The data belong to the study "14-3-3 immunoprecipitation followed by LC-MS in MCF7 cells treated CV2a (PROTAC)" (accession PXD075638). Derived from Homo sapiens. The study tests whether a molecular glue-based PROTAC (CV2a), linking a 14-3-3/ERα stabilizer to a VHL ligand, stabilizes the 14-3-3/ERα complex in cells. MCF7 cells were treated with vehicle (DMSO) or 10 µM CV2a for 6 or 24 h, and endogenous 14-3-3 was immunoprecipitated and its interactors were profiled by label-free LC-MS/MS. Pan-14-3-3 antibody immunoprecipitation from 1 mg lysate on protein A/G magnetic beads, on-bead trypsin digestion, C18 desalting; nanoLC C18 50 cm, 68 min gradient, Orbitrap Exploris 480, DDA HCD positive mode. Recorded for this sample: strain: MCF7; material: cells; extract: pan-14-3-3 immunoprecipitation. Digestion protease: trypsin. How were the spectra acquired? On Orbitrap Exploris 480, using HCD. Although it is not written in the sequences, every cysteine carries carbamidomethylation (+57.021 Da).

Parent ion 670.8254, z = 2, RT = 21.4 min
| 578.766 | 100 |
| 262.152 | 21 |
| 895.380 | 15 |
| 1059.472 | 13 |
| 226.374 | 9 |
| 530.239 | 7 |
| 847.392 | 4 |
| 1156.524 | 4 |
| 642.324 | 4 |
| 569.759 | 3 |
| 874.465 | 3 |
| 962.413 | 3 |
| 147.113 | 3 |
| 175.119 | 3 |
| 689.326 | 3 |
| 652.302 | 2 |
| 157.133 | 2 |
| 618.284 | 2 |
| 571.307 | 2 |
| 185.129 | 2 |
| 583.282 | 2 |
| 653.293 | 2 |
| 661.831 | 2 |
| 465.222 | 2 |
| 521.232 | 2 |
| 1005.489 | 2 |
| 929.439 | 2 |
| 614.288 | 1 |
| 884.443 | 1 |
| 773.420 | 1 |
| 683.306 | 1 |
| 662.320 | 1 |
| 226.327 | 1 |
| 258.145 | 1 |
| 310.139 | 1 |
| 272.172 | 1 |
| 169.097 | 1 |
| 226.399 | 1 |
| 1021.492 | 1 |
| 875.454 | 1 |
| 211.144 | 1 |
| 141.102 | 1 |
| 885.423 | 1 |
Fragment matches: {"y1 +R": 175.12, "y2 +S": 262.15, "y6": 618.28, "y7 +A": 689.33, "y9 +GT": 847.39, "y10 +D": 962.41, "y11 +P": 1059.47, "y11++": 530.24, "y12 +P": 1156.52, "y12++": 578.77, "y13++ +A": 614.29, "b2 +IA": 185.13, "y11-H2O++": 521.23, "y12-H2O++": 569.76, "a2": 157.13, "int AP-CO": 141.10, "int AP": 169.10, "int PPD": 310.14}
Interpretation: IAPPDGTAGSPDSR
How sure: high
Next best: nothing close
Mods: none
Molecular formula: C55H89N17O22
Monoisotopic mass: 1339.6368 Da
Intensity explained: 73%
Bonds covered: 9 of 13
From protein: Probable E3 ubiquitin-protein ligase HECTD4 (HECTD4, Q9Y4D8)
Residues: 3944-3957
Species: Homo sapiens
Order taken from the database: G6-T7, G9-D12